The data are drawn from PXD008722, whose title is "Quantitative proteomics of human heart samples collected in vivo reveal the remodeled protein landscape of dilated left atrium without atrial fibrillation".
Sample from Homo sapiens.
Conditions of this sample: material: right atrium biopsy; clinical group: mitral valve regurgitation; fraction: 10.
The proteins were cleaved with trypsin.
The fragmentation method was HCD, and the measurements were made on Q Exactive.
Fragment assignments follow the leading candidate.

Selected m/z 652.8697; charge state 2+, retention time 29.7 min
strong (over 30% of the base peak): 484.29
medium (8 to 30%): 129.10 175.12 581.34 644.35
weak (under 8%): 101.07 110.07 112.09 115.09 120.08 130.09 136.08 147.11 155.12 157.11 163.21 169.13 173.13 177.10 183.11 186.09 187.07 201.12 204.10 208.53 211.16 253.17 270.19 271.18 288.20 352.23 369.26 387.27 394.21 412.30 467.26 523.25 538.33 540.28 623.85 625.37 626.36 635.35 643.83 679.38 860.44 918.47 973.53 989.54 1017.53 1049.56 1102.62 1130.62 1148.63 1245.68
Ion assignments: imm(Q) (101.07) | imm(R-NH3) (112.09) | imm(Y) (136.08) | y(1)-H2O+ (157.11) | y(1)+ (175.12) | y(2)-H2O+ (270.19) | y(2)-NH3+ (271.18) | y(2)+ (288.20) | b(3)-NH3+ (352.23) | b(3)+ (369.26) | y(3)+ (387.27) | b(5)+ (626.36) | precursor-NH3++ (644.35) | y(5)+ (679.38) | b(7)+ (918.47) | a(8)+ (989.54) | b(8)+ (1017.53) | y(8)+ (1049.56) | a(9)+ (1102.62) | b(9)+ (1130.62) | y(9)+ (1148.63)
Candidate: RVLQEYEVLR [0.99]
PTMs: none
Error: +0.0 ppm
Explained intensity: 29%
Backbone bonds with an ion: 7 of 9
From protein: Striated muscle preferentially expressed protein kinase (SPEG, Q15772)
Position in protein: 3006-3015